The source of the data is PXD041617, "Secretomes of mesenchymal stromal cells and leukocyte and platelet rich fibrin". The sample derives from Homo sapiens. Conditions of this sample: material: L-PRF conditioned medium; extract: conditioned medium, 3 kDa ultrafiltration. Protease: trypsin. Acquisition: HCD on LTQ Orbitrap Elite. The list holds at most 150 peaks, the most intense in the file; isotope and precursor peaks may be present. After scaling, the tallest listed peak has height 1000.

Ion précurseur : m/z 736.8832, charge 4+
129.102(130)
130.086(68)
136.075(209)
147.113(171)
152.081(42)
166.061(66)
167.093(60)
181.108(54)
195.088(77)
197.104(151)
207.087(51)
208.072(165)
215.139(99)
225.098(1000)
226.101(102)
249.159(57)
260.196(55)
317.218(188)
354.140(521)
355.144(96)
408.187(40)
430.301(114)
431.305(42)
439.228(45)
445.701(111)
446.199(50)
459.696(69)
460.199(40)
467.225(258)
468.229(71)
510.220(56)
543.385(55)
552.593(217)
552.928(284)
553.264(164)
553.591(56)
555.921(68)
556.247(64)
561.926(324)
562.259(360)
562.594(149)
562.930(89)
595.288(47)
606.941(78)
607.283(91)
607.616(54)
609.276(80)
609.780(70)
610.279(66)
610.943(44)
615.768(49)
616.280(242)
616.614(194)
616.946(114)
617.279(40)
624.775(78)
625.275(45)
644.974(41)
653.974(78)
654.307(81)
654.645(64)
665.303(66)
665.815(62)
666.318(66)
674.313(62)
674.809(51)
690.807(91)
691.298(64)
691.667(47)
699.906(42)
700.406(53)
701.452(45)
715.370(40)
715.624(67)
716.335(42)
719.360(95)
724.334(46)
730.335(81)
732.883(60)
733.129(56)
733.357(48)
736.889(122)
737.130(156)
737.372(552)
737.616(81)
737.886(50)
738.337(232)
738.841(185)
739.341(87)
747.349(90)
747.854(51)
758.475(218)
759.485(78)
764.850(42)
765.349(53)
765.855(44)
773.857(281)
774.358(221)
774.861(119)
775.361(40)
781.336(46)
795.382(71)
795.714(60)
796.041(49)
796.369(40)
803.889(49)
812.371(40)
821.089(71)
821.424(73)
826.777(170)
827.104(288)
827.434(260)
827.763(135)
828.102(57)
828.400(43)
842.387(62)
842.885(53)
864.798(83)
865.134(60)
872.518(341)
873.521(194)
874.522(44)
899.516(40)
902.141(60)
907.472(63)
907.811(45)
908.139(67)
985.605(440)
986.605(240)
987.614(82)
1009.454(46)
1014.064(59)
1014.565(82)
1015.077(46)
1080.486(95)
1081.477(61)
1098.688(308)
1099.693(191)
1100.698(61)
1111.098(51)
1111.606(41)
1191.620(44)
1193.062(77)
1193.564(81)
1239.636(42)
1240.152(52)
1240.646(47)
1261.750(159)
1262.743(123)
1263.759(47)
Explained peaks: 129.102 is y1-H2O | 130.086 is y1-NH3 | 136.075 is imm. Y | 147.113 is y1 | 167.093 is GH-CO internal | 195.088 is GH internal | 197.104 is a2 | 207.087 is b2-H2O | 215.139 is TL internal | 225.098 is b2 | 226.101 is b2 iso1 | 260.196 is y2 | 317.218 is y3 | 354.140 is b3 | 355.144 is b3 iso1 | 430.301 is y4 | 431.305 is y4 iso1 | 439.228 is a4 | 459.696 is b8++ | 460.199 is b8++ iso1 | 467.225 is b4 | 468.229 is b4 iso1 | 510.220 is b9++ | 543.385 is y5 | 561.926 is b15+++ | 562.259 is b15+++ iso1 | 562.594 is b15+++ iso2 | 562.930 is b15+++ iso3 | 615.768 is b11-H2O++ | 616.280 is b16+++ | 616.614 is b16+++ iso1 | 616.946 is b16+++ iso2 | 617.279 is b16+++ iso3 | 624.775 is b11++ | 625.275 is b11++ iso1 | 653.974 is b17+++ | 654.307 is b17+++ iso1 | 654.645 is b17+++ iso2 | 665.303 is b12-H2O++ | 674.313 is b12++ | 674.809 is b12++ iso1 | 691.667 is b18+++ | 699.906 is y13++ | 700.406 is y13++ iso1 | 701.452 is y7 | 758.475 is y8 | 759.485 is y8 iso1 | 764.850 is b14-H2O++ | 765.349 is b14-NH3++ | 765.855 is b14-NH3++ iso1 | 773.857 is b14++ | 774.358 is b14++ iso1 | 774.861 is b14++ iso2 | 775.361 is b14++ iso3 | 781.336 is b7 | 826.777 is y23+++ | 827.104 is y23+++ iso1 | 827.434 is y23+++ iso2 | 827.763 is y23+++ iso3 | 842.387 is b15++ | 842.885 is b15++ iso1 | 872.518 is y9 | 873.521 is y9 iso1 | 874.522 is y9 iso2 | 899.516 is y17++ | 907.472 is y25+++ | 907.811 is y25+++ iso1 | 908.139 is y25+++ iso2 | 985.605 is y10 | 986.605 is y10 iso1 | 987.614 is y10 iso2 | 1014.064 is y19++ | 1014.565 is y19++ iso1 | 1098.688 is y11 | 1099.693 is y11 iso1 | 1100.698 is y11 iso2 | 1111.098 is y21++ | 1111.606 is y21++ iso1 | 1193.062 is b22-NH3++ | 1193.564 is b22-NH3++ iso1 | 1239.636 is y23++ | 1261.750 is y12 | 1262.743 is y12 iso1
Interpretation: SHELPC(cam)GHTQTVQAHYILNGGTLLGLK (99%)
Elemental formula: C129H206N38O39S
Calculated monoisotopic mass: 2943.5025 Da
Mass error: +0.4 ppm
Bonds covered: 22 of 26
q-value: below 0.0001
Protein match: Alpha-2-macroglobulin (A2M, P01023)
Position in protein: 465-491
Species: Homo sapiens
Observed mass: 2943.504 Da
Specificity: one end was not made by the enzyme